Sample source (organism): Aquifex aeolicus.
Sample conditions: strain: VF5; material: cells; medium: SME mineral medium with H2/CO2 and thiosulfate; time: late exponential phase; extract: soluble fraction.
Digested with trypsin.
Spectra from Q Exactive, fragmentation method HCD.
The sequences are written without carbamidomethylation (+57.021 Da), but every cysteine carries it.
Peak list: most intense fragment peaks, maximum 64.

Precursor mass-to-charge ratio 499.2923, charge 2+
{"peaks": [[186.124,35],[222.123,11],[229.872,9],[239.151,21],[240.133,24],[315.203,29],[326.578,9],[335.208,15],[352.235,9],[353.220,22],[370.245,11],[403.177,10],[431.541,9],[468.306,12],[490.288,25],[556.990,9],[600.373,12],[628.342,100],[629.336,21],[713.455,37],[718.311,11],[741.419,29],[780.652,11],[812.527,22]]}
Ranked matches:
* QKLPENLR (fairly high)
Mods: none
Molecular formula: C43H76N14O13
Theoretical neutral mass: 996.5716 Da
Share of listed intensity explained: 48%
Backbone bonds with an ion: 2 of 7
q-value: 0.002
Source protein: ATP-dependent protease ATPase subunit HslU (hslU, O66574)
Protein positions: 47-54
Ion assignments: 628.342 -> y_5 | 741.419 -> y_6 | 370.245 -> b_3 | 239.151 -> b_2-H2O | 240.133 -> b_2-NH3 | 352.235 -> b_3-H2O | 353.220 -> b_3-NH3 | 490.288 -> prec-H2O²⁺